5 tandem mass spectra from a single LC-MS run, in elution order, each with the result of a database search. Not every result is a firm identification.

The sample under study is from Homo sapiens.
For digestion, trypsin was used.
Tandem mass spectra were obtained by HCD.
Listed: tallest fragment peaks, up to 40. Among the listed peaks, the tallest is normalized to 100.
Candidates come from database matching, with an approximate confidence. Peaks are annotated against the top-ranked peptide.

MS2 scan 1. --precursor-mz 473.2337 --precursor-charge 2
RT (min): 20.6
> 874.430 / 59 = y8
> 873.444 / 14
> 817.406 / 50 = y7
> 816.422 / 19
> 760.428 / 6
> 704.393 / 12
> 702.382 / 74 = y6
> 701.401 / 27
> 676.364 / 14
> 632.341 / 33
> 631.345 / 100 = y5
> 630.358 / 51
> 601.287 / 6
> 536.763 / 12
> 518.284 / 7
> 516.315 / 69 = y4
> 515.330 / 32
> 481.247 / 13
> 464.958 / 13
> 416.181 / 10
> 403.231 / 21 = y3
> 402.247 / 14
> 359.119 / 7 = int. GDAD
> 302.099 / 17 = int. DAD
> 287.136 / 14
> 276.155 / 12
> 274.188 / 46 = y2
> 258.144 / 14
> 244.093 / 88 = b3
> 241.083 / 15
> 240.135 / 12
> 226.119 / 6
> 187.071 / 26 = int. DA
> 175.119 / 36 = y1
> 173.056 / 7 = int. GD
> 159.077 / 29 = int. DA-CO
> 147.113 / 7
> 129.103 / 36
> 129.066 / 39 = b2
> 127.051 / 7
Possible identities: {"AGDADLQ(deam)VR": 0.90}
Chemical formula: C38H64N12O16
Calculated mass: 944.4563 Da
Species: Homo sapiens

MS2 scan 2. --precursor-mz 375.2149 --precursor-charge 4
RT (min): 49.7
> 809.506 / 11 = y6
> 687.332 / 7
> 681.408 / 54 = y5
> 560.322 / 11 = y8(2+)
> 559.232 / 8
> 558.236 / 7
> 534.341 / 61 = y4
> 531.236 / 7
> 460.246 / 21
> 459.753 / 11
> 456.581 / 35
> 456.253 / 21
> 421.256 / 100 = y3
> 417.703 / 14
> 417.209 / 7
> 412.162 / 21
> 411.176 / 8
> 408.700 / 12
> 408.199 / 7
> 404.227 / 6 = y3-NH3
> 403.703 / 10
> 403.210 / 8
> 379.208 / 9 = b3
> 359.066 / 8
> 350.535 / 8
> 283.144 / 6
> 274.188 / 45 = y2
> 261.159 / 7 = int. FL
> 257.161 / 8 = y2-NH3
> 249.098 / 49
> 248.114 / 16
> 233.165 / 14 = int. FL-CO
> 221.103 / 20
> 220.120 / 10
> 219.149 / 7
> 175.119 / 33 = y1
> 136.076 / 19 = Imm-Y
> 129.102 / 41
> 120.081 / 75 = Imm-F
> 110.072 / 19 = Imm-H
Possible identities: {"LQHYFKFLFVR": 0.99}
Chemical formula: C76H108N18O14
Calculated mass: 1496.8292 Da
Species: Homo sapiens

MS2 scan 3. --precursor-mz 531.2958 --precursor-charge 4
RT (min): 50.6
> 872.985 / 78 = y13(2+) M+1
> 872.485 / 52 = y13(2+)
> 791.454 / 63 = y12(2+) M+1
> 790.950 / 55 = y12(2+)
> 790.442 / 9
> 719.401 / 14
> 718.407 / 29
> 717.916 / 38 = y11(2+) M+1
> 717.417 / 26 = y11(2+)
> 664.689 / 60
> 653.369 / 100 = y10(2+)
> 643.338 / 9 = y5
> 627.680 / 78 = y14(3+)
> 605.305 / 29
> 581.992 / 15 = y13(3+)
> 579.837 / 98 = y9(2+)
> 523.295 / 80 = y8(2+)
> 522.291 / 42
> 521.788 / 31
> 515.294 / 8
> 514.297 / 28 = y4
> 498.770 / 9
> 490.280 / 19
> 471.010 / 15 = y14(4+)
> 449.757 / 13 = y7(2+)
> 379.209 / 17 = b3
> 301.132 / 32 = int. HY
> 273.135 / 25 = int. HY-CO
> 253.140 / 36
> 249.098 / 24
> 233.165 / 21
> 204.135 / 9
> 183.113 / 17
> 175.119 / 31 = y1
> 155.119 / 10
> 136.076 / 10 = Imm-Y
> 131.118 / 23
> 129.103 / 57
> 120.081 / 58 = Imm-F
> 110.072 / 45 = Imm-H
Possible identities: {"LQHYFKFLFVREPLER": 0.99}
Chemical formula: C103H152N26O23
Calculated mass: 2121.1524 Da
Species: Homo sapiens

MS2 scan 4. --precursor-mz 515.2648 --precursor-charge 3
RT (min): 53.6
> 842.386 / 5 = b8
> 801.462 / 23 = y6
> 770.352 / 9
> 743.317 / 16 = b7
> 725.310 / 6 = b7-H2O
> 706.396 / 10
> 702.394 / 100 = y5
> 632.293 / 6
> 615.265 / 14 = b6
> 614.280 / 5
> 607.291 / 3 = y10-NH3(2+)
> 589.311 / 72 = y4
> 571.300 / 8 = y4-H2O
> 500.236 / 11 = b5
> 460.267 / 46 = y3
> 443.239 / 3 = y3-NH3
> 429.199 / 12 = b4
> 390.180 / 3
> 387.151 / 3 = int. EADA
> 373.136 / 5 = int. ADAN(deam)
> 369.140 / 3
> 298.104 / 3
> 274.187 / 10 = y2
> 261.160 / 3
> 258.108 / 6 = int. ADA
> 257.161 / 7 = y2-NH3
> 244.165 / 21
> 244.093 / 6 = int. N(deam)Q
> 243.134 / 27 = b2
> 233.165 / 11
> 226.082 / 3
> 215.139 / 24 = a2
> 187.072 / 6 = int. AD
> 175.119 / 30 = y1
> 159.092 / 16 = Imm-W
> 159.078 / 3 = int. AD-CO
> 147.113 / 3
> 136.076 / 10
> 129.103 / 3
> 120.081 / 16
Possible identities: {"LEADAN(deam)QVLEWVR": 0.55, "LEADANQ(deam)VLEWVR": 0.45}
Species: Homo sapiens

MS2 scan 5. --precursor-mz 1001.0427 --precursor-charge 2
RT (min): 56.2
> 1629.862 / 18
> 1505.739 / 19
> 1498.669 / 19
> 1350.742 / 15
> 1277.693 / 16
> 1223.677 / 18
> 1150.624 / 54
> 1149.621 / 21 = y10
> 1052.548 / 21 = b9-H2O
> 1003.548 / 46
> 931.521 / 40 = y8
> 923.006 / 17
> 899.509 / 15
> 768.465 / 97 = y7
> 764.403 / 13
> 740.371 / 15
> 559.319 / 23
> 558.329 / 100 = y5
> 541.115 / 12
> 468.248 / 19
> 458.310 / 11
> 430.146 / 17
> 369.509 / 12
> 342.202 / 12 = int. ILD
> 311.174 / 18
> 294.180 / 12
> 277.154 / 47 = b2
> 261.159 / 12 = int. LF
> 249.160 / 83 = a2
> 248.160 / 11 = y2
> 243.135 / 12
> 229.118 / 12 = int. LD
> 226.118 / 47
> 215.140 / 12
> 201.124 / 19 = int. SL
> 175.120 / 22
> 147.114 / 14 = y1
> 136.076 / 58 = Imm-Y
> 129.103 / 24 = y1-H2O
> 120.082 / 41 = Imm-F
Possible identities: {"YILDFSLFAYPLPNVTK": 0.90}
Chemical formula: C99H145N19O25
Calculated mass: 2000.0659 Da
Species: Homo sapiens